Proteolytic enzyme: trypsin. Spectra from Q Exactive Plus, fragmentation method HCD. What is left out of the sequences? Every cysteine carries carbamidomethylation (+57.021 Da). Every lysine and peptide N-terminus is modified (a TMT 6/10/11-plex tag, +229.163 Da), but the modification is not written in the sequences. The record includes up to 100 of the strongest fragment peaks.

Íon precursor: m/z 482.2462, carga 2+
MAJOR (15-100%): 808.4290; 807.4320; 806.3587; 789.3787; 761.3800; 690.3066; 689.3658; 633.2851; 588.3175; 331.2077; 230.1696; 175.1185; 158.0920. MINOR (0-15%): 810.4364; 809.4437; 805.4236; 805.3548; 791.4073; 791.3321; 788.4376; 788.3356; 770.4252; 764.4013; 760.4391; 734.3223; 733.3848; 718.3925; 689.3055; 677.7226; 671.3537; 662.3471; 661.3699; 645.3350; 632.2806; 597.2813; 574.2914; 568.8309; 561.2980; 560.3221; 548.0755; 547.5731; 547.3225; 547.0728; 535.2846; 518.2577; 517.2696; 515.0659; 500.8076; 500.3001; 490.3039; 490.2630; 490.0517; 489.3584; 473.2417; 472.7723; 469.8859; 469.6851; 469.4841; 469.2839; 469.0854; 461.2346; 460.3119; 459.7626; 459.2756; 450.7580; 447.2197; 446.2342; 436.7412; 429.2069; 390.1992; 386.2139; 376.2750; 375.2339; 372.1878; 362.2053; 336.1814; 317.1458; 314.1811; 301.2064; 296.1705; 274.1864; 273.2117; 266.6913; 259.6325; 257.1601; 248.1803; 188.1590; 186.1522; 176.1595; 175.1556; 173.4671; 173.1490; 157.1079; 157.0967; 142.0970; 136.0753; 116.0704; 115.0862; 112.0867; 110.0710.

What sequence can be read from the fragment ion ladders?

With m/z 482.2462 and charge 2+, the precursor has a neutral mass of 962.478 Da.

The y series goes from the C-terminus, and its starting value is water plus a proton (19.018):
y1 175.1185: +156.1007 = R
y2 274.1864: +99.0679 = V
y3 331.2077: +57.0213 = G
y4 446.2342: +115.0265 = D
y5 517.2696: +71.0354 = A
y6 574.2914: +57.0218 = G
Delta (MH+ - last y): 389.19 = C(+57.02) with the terminal +229.16

b ladder as read from the N-terminus, with a proton (1.007) as the base:
b1 390.1992: +389.1919 = C(+57.02) with the terminal +229.16
b2 447.2197: +57.0205 = G
b3 518.2577: +71.0380 = A
b4 633.2851: +115.0274 = D
b5 690.3066: +57.0215 = G
b6 789.3787: +99.0721 = V
Taking water and the last b ion from MH+ leaves 156.10 = R

The peptide that matches is CGADGVR, with a calculated mass of 962.481 Da.

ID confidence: secure
Interpreted peaks: imm. R-17 (112.0867); internal GV (157.0967); y1-18 (157.1079); y1-17 (158.0920); y1 (175.1185); whole tag (230.1696); y2-17 (257.1601); y2 (274.1864); y3-17 (314.1811); y3 (331.2077); a1 (362.2053); b1 (390.1992); b2-18 (429.2069); y4 (446.2342); b2 (447.2197); precursor-18(2+) (473.2417); a3 (490.2630); y5 (517.2696); b3 (518.2577); y6 (574.2914); b4 (633.2851); b5 (690.3066); a6 (761.3800); b6 (789.3787)